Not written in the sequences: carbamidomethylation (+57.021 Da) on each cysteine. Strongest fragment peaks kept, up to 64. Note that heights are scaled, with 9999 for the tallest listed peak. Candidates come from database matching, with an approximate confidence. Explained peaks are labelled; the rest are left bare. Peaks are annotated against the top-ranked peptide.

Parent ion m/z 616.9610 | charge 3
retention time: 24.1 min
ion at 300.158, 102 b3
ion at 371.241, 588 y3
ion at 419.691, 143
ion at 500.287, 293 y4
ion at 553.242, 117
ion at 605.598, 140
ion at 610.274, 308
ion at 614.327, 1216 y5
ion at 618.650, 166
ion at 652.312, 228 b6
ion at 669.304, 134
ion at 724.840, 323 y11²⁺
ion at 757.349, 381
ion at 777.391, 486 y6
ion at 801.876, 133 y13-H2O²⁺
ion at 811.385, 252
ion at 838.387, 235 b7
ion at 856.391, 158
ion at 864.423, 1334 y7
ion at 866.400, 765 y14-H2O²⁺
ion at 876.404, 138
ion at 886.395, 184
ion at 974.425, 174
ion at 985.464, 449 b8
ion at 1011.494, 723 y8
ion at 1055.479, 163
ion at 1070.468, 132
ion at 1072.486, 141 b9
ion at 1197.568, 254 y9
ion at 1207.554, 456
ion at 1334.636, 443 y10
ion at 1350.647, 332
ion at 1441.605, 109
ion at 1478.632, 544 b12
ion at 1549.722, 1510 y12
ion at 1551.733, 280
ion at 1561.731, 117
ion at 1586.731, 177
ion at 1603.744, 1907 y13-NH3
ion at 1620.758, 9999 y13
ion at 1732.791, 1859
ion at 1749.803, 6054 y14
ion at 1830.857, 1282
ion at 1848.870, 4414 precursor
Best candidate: VEATNHWFSYNEPVR
Probability correct: 99%
Lower-ranked matches: n/a
Formula: C84H117N23O25
Mass error: +1.1 ppm
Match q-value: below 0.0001
Species: Phytophthora nicotianae
Measured neutral mass: 1847.861 Da
Stretches of unproven order: P13-R15

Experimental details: The sample was taken from Phytophthora nicotianae. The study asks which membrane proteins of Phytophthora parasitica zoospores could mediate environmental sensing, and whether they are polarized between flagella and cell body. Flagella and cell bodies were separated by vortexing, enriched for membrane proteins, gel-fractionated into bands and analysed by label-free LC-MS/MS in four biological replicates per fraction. Conditions of this sample: material: zoospore flagella membrane fraction; time: zoospore stage; medium: V8 liquid medium, then 2% water agar for 7 days, zoospores released in water; extract: membrane-enriched (Mem-PER), SDS-PAGE gel band in-gel tryptic digest. Enzymatic digestion was performed using trypsin. Instrument = timsTOF Pro.